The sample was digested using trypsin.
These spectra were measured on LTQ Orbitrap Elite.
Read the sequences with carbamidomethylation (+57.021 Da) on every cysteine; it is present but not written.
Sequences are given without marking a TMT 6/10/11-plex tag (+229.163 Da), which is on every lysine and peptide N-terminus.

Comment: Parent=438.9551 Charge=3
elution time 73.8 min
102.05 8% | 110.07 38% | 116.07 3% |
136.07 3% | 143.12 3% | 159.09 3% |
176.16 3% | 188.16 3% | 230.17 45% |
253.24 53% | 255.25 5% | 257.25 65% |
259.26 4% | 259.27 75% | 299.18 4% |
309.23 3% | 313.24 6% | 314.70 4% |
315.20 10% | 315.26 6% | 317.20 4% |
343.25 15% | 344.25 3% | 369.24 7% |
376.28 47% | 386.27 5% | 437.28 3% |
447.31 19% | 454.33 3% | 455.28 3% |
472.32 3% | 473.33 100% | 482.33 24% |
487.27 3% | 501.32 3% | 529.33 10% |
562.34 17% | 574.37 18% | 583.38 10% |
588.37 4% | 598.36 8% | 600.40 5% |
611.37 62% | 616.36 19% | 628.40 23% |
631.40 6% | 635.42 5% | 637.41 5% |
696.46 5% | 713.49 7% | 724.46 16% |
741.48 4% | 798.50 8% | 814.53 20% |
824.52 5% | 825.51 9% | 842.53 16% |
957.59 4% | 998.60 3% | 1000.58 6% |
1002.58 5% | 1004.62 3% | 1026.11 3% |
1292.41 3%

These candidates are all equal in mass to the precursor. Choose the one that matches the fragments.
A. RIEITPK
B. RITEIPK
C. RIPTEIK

Answer: A
How many b and y ions does each candidate match? 8 for A, 5 for B and 2 for C.

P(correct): 0.98
Fragment matches:
102.05: imm. E
230.17: cleaved tag
314.70: b3++
376.28: y1
386.27: b1
473.33: y2
482.33: b2-NH3
574.37: y3
600.40: a3
611.37: b3-NH3
628.40: b3
713.49: a4
724.46: b4-NH3
741.48: b4
814.53: a5
824.52: b5-H2O
825.51: b5-NH3
842.53: b5